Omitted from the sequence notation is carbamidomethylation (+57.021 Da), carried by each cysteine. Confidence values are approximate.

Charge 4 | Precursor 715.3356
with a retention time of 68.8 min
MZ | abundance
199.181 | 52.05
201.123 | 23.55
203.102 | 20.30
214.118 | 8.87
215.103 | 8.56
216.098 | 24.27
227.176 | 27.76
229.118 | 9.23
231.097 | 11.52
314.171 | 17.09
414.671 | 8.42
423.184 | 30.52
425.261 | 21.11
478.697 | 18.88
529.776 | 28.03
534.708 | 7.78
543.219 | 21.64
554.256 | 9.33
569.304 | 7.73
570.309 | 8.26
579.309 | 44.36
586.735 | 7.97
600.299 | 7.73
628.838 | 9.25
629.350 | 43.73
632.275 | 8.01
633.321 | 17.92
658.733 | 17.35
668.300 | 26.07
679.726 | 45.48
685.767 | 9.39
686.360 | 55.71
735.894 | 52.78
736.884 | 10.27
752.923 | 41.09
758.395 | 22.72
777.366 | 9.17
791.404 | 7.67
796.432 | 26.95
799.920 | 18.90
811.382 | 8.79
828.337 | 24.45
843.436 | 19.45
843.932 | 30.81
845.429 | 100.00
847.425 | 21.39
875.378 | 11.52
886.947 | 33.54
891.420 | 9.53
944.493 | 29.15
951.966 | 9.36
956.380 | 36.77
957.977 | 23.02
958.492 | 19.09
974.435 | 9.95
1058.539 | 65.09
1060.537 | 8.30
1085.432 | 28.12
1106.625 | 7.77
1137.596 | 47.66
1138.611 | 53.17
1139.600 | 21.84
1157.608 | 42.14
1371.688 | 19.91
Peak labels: y3 = 425.26, y5 = 629.35, y6 = 758.40, y7 = 845.43, y8 = 944.49, y9 = 1058.54, y9++ = 529.78, y10 = 1157.61, y10++ = 579.31, y11++ = 628.84, y12 = 1371.69, y12++ = 686.36, y13++ = 735.89, y14++ = 799.92, y15++ = 843.44, y16++ = 886.95, b2 = 231.10, b5 = 554.26, b6 = 668.30, b7 = 828.34, b7++ = 414.67, b8 = 956.38, b8++ = 478.70, b9 = 1085.43, b9++ = 543.22, b10++ = 586.74, y10-H2O = 1139.60, y10-H2O++ = 570.31, y14-NH3++ = 791.40, b9-NH3++ = 534.71, b12-NH3++ = 685.77, a2 = 203.10, VN internal = 214.12, VD internal = 215.10, SQ internal = 216.10, VDV internal = 314.17, y15++ iso1 = 843.93
Candidate: TESHVNCQESSQVDVVNVSEGFHLR as its M+1 isotope
Confidence: very likely
Modifications: only the fixed ones
Explained intensity: 63%
Bonds covered: 18 of 24
Source protein: Nucleosome-remodeling factor subunit BPTF (BPTF, Q12830)
Residues: 1150-1174

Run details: This one is from Homo sapiens. The enzyme used for digestion was trypsin. Ion dissociation was performed by HCD.